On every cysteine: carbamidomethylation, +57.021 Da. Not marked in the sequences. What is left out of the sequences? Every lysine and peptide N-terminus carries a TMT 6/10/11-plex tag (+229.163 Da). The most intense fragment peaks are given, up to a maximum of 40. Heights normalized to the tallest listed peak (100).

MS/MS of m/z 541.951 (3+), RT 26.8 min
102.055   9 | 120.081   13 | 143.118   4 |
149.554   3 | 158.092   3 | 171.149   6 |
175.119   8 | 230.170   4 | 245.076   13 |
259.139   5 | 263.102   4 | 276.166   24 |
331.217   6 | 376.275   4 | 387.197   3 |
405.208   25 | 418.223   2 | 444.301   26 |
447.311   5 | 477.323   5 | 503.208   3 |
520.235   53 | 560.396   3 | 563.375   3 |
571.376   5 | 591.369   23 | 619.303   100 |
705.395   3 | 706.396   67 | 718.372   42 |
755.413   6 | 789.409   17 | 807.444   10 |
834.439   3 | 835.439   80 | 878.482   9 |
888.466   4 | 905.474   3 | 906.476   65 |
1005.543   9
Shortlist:
1. TLFDEAVVDETR: very strong
Calculated mass: 1622.8355 Da | Cleavages seen: 11 of 11 | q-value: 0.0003 | Protein: Thioredoxin-like fold domain-containing protein (CTHT_0055090, G0SBX0) | Protein's organism: Chaetomium thermophilum
Peak identities: 175.119 = y1 +R, 276.166 = y2 +T, 405.208 = y3 +E, 520.235 = y4 +D, 619.303 = y5 +V, 718.372 = y6 +V, 789.409 = y7 +A, 331.217 = b1 +T, 444.301 = b2 +L, 591.369 = b3 +F, 706.396 = b4 +D, 835.439 = b5 +E, 906.476 = b6 +A, 1005.543 = b7 +V, 158.092 = y1-NH3, 259.139 = y2-NH3, 387.197 = y3-H2O, 503.208 = y4-NH3, 888.466 = b6-H2O, 563.375 = a3, 807.444 = a5, 878.482 = a6, 245.076 = DE internal, 263.102 = FD internal, 102.055 = E immonium, 120.081 = F immonium, 230.170 = cleaved tag

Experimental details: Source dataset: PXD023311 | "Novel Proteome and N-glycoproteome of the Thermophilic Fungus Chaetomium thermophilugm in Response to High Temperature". This sample is of Thermochaetoides thermophila origin. Conditions of this sample: strain: CGMCC 3.17990; material: mycelium; medium: CCM medium; time: 3 days growth; temperature: 30, 50 and 55 °C mixed in one TMT set; fraction: 1. Enzymatic digestion was performed using trypsin. Fragmentation by HCD; spectra measured on Q Exactive Plus.